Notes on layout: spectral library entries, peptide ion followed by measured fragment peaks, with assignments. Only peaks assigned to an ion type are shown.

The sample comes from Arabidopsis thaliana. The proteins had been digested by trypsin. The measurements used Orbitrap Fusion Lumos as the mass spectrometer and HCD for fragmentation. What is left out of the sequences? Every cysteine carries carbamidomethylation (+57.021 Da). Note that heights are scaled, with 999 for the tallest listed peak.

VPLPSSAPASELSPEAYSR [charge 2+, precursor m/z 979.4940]
(169.096 36) (int AP)
(169.133 141) (a2)
(175.119 78) (y1)
(197.128 277) (b2)
(211.143 71) (int PL)
(254.112 94) (int PSS-H2O)
(262.151 44) (y2)
(272.124 86) (int PSS)
(310.210 60) (b3)
(343.161 114) (int PSSA)
(496.250 77) (y4)
(653.814 104) (y12++)
(705.323 62) (y6-NH3)
(722.344 147) (y6)
(809.379 181) (y7)
(824.898 128) (y16++)
(922.459 140) (y8)
(1138.532 152) (y10)
(1209.563 109) (y11)
(1306.623 999) (y12)
(1377.650 124) (y13)
(1464.684 123) (y14)
(1551.721 105) (y15)
(1648.774 431) (y16)
(1761.855 94) (y17)
How sure: 0.99

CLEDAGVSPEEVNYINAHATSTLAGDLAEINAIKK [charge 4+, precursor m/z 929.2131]
(129.102 201) (y1-H2O)
(133.042 106) (a1)
(136.075 201) (Y immonium)
(157.096 133) (int GV)
(173.091 210) (int AT)
(185.091 98) (int SP)
(199.107 227) (int PE-CO)
(227.102 218) (int PE)
(228.134 126) (int IN)
(244.092 179) (int DAG)
(246.126 999) (a2)
(274.121 413) (b2)
(275.207 180) (y2)
(299.171 132) (int INA)
(314.134 90) (int SPE)
(315.166 84) (int AGVS)
(343.159 104) (int EVN)
(356.144 347) (int PEE)
(388.291 81) (y3)
(403.164 276) (b3)
(443.177 191) (int SPEE)
(455.215 120) (int PEEV)
(459.329 87) (y4)
(490.196 258) (a4)
(518.191 243) (b4)
(573.371 208) (y5)
(646.250 129) (b6)
(686.456 168) (y6)
(717.324 147) (a7)
(745.319 137) (b7)
(815.497 219) (y7)
(832.351 117) (b8)
(886.531 380) (y8)
(999.619 171) (y9)
(1076.091 81) (y21++)
(1171.664 392) (y11)
(1214.642 205) (y23++)
(1242.702 277) (y12)
(1264.179 92) (y24++)
(1355.785 106) (y13)
(1441.750 119) (y27++)
(1543.854 93) (y15)
(1644.914 118) (y16)
(1715.948 106) (y17)
How sure: 0.99

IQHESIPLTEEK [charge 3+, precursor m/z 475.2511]
(110.071 308) (H immonium)
(129.102 631) (y1-H2O)
(130.086 288) (y1-NH3)
(147.112 490) (y1)
(258.144 503) (y2-H2O)
(276.155 225) (y2)
(336.128 221) (int HES-H2O)
(349.690 193) (y6-H2O++)
(354.138 255) (int HES)
(358.696 585) (y6++)
(379.209 212) (b3)
(441.232 254) (int PLTE)
(506.245 921) (y4)
(570.275 175) (int PLTEE)
(577.273 529) (b5-H2O)
(595.283 569) (b5)
(619.330 720) (y5)
(716.377 999) (y6)
(805.423 370) (b7)
How sure: 0.99